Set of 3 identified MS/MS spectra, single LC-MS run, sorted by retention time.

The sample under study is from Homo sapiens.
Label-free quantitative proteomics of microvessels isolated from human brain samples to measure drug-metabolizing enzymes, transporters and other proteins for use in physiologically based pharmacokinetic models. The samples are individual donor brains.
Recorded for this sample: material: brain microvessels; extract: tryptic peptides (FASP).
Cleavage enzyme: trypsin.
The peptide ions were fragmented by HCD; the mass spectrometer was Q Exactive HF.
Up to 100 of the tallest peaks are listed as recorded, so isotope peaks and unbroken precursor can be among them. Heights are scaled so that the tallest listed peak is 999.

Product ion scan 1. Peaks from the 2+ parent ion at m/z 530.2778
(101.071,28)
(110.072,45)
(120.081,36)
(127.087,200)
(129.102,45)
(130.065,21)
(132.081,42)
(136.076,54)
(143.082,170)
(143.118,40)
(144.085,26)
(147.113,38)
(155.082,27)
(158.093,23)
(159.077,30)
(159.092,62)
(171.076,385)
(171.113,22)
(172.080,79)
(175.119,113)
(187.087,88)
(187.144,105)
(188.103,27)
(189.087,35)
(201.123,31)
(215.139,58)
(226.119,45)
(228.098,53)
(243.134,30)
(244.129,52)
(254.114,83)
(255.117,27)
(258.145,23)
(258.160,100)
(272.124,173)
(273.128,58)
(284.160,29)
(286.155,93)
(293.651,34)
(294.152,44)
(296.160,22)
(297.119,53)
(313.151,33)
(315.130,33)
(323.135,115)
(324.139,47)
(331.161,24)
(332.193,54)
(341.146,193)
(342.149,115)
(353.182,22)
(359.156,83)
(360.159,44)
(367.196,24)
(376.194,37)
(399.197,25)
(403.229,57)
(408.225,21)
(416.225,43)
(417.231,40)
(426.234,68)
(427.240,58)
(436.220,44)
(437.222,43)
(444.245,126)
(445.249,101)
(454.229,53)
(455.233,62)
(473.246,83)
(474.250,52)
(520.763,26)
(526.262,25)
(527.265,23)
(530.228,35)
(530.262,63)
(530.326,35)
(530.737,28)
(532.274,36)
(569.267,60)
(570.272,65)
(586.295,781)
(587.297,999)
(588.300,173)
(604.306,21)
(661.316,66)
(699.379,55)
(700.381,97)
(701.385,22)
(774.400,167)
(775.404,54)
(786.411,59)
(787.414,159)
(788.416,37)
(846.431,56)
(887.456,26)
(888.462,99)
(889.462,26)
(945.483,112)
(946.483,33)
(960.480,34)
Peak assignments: 147.113 y1, 332.193 y3, 403.229 y4, 532.274 y5, 661.316 y6, 331.161 y6^2+, 774.400 y7, 960.480 y8, 286.155 b2, 129.102 y1-18, 258.145 y2-17, 258.160 a2, 101.071 imm(Q), 159.092 imm(W), 775.404 y7 iso1
Ranked matches:
* VWLEEAGQK, 0.90

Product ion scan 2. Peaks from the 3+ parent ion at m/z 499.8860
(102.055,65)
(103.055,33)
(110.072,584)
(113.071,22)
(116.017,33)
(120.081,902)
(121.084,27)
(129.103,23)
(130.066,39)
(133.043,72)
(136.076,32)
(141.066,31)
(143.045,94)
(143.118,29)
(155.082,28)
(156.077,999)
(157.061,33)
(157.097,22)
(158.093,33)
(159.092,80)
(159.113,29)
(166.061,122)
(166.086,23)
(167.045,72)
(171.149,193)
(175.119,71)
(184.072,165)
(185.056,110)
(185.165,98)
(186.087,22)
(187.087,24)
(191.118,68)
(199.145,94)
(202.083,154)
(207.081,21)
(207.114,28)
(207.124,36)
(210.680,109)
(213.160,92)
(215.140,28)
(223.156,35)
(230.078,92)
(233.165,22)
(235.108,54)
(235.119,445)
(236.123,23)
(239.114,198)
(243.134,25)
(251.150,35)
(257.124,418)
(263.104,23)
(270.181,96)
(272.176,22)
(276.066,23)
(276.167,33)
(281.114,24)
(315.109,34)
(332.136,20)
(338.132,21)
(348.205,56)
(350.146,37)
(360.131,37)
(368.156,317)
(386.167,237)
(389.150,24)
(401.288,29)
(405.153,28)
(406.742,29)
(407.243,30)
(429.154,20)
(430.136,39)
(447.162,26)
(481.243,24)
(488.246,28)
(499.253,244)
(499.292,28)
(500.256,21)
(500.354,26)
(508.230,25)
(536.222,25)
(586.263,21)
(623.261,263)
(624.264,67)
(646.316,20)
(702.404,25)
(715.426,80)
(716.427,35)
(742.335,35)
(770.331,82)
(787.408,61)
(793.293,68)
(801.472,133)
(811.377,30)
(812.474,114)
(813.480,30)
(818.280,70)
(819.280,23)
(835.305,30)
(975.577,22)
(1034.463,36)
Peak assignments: 156.077 y1, 257.124 y2, 386.167 y3, 646.316 y5, 1034.463 y8, 586.263 y9^2+, 230.078 b2, 239.114 y2-18, 368.156 y3-18, 481.243 y4-18, 447.162 b4-17, 835.305 b7-17, 202.083 a2, 207.124 int PH-28, 215.140 int IE-28, 223.156 int HL-28, 235.108 int DF-28, 235.119 int PH, 243.134 int IE, 251.150 int HL, 263.104 int DF, 276.066 int C(cam)D, 348.205 int PHL, 350.146 int DPH, 389.150 int LC(cam)D, 508.230 int PHLC(cam), 623.261 int PHLC(cam)D, 770.331 int PHLC(cam)DF, 102.055 imm(E), 110.072 imm(H), 120.081 imm(F), 133.043 imm(C(cam)), 121.084 imm(F) iso1, 236.123 int PH iso1, 624.264 int PHLC(cam)D iso1
Ranked matches:
* NDPHLC(cam)DFIETH, 0.99

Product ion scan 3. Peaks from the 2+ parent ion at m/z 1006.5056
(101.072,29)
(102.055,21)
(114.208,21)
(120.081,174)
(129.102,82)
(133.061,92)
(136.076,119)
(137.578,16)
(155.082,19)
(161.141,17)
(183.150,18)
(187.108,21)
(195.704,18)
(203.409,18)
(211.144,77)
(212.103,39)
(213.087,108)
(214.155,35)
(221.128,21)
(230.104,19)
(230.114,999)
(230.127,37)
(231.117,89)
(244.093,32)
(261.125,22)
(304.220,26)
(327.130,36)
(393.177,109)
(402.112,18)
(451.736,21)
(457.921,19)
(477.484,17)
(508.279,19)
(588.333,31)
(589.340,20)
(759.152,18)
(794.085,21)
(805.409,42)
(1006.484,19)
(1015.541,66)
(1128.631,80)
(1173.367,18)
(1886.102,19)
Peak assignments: 133.061 y1, 230.114 y2, 393.177 y3, 805.409 b7, 451.736 b8^2+, 1015.541 b9, 508.279 b9^2+, 1128.631 b10, 212.103 y2-18, 213.087 y2-17, 183.150 int PL-28, 211.144 int PL, 244.093 int DQ, 261.125 int YP, 101.072 imm(Q), 102.055 imm(E), 120.081 imm(F), 136.076 imm(Y), 231.117 y2 iso1
Ranked matches:
* KLGTEEFPLIDQTFYPN, 0.90